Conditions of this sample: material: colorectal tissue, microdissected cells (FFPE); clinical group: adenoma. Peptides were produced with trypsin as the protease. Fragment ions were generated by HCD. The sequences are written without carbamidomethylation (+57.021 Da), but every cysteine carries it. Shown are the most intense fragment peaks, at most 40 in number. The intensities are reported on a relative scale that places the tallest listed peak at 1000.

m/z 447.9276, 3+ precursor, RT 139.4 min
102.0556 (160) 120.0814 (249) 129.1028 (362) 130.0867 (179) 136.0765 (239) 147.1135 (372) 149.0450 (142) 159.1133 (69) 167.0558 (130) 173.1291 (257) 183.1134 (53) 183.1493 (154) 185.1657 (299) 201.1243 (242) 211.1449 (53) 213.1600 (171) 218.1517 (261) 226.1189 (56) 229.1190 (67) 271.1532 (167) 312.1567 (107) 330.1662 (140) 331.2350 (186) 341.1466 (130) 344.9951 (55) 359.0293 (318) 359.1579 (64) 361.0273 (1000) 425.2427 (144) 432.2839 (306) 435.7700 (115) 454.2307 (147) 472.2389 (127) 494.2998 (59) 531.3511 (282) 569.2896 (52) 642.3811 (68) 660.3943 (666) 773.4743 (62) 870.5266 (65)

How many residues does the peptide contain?
Peptide length = 13 residues.

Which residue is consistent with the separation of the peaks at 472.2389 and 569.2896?
The two peaks differ by 97.0507; this matches proline (P), residue mass 97.0528.

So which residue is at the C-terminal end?
K, that is, lysine.

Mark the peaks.
102.0556: immonium E
129.1028: y1-H2O
130.0867: y1-NH3
147.1135: y1
183.1493: int. PI-CO
185.1657: a2
201.1243: y2-NH3
211.1449: int. PI
213.1600: b2
218.1517: y2
229.1190: int. LD
312.1567: int. EVT-H2O
330.1662: int. EVT
331.2350: y3
432.2839: y4
435.7700: y8 2+
454.2307: b5-H2O
472.2389: b5
531.3511: y5
569.2896: b6
642.3811: y6-H2O
660.3943: y6
773.4743: y7
870.5266: y8

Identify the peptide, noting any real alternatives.
VLDGSPIEVTLAK (prob. 0.99)